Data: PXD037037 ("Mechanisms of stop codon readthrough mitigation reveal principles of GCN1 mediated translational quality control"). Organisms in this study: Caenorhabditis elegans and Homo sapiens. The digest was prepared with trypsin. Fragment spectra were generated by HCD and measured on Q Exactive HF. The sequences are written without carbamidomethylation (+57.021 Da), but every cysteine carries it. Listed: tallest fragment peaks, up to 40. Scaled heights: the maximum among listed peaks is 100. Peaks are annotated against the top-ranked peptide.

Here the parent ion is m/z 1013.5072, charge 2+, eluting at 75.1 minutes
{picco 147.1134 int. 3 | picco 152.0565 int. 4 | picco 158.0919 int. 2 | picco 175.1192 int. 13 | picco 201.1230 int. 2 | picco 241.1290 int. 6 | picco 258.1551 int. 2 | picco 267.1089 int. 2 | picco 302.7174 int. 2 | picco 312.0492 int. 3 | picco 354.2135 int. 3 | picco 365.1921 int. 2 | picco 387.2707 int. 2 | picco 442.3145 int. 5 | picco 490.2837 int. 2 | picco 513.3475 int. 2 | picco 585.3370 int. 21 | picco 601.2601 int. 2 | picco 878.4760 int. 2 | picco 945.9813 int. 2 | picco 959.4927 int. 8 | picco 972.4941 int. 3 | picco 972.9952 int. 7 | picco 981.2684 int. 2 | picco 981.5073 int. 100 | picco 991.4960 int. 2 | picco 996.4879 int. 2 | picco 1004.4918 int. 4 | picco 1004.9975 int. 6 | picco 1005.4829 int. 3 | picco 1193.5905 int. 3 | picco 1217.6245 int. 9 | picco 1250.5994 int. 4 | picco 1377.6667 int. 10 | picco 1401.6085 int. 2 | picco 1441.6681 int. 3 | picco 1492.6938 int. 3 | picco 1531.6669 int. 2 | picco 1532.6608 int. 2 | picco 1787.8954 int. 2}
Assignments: y1+ = 175.1192, y3+ = 387.2707, y10+ = 1193.5905, y12+ = 1441.6681, b2+ = 258.1551, b5+ = 585.3370, b8+ = 996.4879, y1-NH3+ = 158.0919, y12-CH4SO+ = 1377.6667, b2-NH3+ = 241.1290, b3-NH3+ = 354.2135, b13-H2O+ = 1492.6938, b16-CH4SO+ = 1787.8954, precursor-CH4SO++ = 981.5073, precursor-H2O++ = 1004.4918, precursor-NH3++ = 1004.9975
Suggested sequence: TRIVDTM(+15.99)YNATNNELVR
Reliability: good
PTMs: oxidation on M7 | Calculated mass: 2024.9949 Da | Precursor mass error: +2.4 ppm | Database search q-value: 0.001 | Protein: Small ribosomal subunit protein eS8 (rps-8, P48156) | Species: Caenorhabditis elegans | Precursor neutral mass: 2025.000 Da